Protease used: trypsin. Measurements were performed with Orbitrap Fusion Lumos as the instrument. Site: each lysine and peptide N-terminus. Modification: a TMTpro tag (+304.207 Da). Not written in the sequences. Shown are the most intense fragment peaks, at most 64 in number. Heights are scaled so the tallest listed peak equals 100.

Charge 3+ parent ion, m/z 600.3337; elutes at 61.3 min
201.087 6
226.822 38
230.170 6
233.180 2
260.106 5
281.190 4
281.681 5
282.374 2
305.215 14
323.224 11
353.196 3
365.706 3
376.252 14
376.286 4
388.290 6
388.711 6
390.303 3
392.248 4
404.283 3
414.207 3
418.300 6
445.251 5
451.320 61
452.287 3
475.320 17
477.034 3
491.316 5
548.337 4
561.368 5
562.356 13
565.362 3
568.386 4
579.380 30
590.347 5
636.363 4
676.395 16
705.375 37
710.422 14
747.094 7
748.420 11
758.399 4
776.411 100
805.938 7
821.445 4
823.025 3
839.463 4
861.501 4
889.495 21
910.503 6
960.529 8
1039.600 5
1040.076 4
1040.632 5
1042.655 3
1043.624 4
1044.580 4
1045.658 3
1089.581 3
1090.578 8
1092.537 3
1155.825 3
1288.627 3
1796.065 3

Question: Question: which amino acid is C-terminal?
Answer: Lysine, symbol K.

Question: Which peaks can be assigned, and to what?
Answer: 451.320 y1, 579.380 y2, 710.422 y3, 839.463 y4, 910.503 y5, 376.252 b1, 475.320 b2, 590.347 b3, 705.375 b4, 776.411 b5, 889.495 b6, 960.529 b7, 1089.581 b8, 561.368 y2-18, 281.681 y2-17(2+), 821.445 y4-18, 758.399 b5-18, 562.356 a3, 748.420 a5, 861.501 a6, 201.087 internal AE, 260.106 internal MQ, 305.215 whole tag

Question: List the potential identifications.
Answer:
1. AVN[+0.9840]DAIAEMQK (99%)

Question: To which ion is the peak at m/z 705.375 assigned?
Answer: The peak at m/z 705.375 comes from b4, that is, the first 4 residues (AVND), charge 1+.

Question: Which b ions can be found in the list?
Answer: b1, b2, b3, b4, b5, b6, b7 and b8.

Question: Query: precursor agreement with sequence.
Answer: 0.0 ppm, based on a calculated m/z of 600.3337.

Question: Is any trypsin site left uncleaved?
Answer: Zero missed sites.